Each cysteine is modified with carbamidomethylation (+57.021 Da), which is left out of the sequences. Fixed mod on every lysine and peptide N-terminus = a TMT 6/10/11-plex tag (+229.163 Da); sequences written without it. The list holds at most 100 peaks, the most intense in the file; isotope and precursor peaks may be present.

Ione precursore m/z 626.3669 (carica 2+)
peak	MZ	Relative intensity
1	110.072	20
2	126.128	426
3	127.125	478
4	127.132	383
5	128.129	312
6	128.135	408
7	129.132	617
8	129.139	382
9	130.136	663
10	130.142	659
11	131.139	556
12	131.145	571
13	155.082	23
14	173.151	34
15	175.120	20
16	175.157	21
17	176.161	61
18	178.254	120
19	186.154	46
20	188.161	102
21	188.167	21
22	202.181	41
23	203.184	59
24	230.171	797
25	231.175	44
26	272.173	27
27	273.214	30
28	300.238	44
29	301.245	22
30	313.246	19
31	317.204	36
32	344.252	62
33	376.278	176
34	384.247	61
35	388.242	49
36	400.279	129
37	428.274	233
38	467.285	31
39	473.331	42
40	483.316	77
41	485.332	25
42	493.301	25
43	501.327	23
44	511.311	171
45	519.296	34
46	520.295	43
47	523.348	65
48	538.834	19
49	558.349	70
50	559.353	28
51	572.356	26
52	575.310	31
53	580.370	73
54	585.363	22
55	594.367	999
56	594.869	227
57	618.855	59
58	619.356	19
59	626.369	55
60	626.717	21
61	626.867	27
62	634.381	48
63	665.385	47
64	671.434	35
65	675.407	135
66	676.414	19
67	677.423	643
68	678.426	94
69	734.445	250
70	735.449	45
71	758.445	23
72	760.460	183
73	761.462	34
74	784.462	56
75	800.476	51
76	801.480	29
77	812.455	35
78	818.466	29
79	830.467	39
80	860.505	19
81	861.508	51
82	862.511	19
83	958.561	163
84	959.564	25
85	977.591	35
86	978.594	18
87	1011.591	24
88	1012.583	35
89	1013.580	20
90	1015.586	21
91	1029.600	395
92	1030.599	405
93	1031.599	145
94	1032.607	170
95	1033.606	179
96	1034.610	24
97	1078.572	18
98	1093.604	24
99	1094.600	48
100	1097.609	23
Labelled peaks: {"376.278": "y1 +K", "523.348": "y2 +F", "580.370": "y3 +G", "677.423": "y4 +P", "428.274": "b2 +PT", "575.310": "b3 +M[Oxidation]", "760.460": "y5-CH4SO", "861.508": "y6-CH4SO", "511.311": "b3-CH4SO", "665.385": "b5-CH4SO", "812.455": "b6-CH4SO", "400.279": "a2", "594.367": "p-CH4SO++", "626.369": "p++", "230.171": "cleaved tag", "126.128": "reporter ion", "127.125": "reporter ion", "127.132": "reporter ion", "128.129": "reporter ion", "128.135": "reporter ion", "129.132": "reporter ion", "129.139": "reporter ion", "130.136": "reporter ion", "130.142": "reporter ion", "131.139": "reporter ion", "131.145": "reporter ion", "231.175": "cleaved tag iso1", "594.869": "p-CH4SO++ iso1", "626.867": "p++ iso1", "678.426": "y4 iso1", "761.462": "y5-CH4SO iso1", "862.511": "y6-CH4SO iso1"}
Shortlist:
  PTM[Oxidation]PGFK | very high, 98%
Chemical formula: C52[13C]8H96N10[15N]2O14S
Precursor error: +7.5 ppm
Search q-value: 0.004
Stretches of unproven order: P1-T2

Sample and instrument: Species sampled: Desulfitobacterium hafniense DCB-2. Recorded for this sample: strain: DCB-2; material: cells; extract: OFF-Gel peptide fraction; fraction: 12. Proteins were cut into peptides with trypsin. Measured on Orbitrap Fusion Lumos (HCD).